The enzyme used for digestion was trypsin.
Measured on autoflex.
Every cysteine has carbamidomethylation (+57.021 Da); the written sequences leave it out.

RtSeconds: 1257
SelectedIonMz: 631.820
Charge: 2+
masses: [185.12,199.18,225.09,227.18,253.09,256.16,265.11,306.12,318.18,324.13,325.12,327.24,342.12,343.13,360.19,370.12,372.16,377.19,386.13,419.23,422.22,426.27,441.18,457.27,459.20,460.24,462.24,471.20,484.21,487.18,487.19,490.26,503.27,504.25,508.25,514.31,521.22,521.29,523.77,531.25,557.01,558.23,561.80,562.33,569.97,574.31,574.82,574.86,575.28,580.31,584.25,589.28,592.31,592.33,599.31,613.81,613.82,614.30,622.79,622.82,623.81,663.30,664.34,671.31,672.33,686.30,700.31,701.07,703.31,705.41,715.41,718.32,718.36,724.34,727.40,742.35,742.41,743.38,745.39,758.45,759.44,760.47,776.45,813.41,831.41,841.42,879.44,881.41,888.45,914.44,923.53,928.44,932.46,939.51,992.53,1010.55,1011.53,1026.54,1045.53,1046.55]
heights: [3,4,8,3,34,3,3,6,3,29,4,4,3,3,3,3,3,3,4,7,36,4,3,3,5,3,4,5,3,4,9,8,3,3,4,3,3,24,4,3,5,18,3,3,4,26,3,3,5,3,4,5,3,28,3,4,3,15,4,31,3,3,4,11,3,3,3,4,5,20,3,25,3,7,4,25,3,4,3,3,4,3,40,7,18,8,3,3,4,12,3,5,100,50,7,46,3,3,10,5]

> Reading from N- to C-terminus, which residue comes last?
Lysine, symbol K.

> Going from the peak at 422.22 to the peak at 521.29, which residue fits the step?
The gap is 99.07, which matches valine (V), residue mass 99.07.

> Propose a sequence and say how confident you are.
DHAYALAVSSTK - secure

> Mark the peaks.
253.09,b2
256.16,int. ALA
306.12,b3-H2O
324.13,b3
372.16,int. HAY
419.23,int. AYAL
422.22,y4
459.20,a4
487.19,b4
508.25,b10++
521.29,y5
558.23,b5
574.31,y11++
592.33,y6
622.82,precursor-H2O++
671.31,b6
705.41,y7
724.34,b7-H2O
742.35,b7
758.45,y8-H2O
776.45,y8
841.42,b8
928.44,b9
939.51,y9
992.53,y10-H2O
1010.55,y10

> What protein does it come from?
3-oxoacyl-[acyl-carrier-protein] synthase, mitochondrial (OXSM, Q9NWU1), residues 369 to 380.